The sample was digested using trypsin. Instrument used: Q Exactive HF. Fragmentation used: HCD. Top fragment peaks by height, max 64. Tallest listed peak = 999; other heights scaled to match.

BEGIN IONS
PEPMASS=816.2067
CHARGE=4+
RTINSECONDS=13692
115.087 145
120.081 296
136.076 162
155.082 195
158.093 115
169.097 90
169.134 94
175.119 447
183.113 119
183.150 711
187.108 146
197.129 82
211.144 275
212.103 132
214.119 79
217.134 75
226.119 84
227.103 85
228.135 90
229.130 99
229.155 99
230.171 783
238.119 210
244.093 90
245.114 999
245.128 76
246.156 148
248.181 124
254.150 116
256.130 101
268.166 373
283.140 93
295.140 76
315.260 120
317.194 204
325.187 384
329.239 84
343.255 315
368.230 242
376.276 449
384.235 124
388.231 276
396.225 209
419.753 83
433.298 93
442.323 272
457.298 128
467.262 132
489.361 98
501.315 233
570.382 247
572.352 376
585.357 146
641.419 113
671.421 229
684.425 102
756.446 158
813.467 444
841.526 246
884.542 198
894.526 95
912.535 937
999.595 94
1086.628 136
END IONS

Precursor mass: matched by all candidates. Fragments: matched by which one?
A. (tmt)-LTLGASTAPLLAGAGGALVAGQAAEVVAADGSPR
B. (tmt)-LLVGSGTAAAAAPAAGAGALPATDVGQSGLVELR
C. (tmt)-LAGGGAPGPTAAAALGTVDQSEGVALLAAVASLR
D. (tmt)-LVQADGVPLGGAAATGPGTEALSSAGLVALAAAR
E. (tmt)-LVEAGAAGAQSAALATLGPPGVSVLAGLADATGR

Best fit: D

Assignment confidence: very strong, 99%
Matched peaks: y1-NH3+ 158.09, y1+ 175.12, internal GPG 212.10, internal AAA 214.12, internal LGG 228.14, y2-NH3+ 229.13, cleaved tag 230.17, internal TGP-H2O 238.12, internal ADG 244.09, y2+ 246.16, internal GVP 254.15, internal TGP 256.13, internal PLG 268.17, a1+ 315.26, y3+ 317.19, internal PLGG 325.19, b1+ 343.26, y4+ 388.23, internal PLGGA 396.23, b2+ 442.32, internal PLGGAA 467.26, y5+ 501.32, b3+ 570.38, y6+ 572.35, b4+ 641.42, y7+ 671.42, b5+ 756.45, b6+ 813.47, y9+ 841.53, a7+ 884.54, b7-H2O+ 894.53, b7+ 912.54, y11+ 999.60, y12+ 1086.63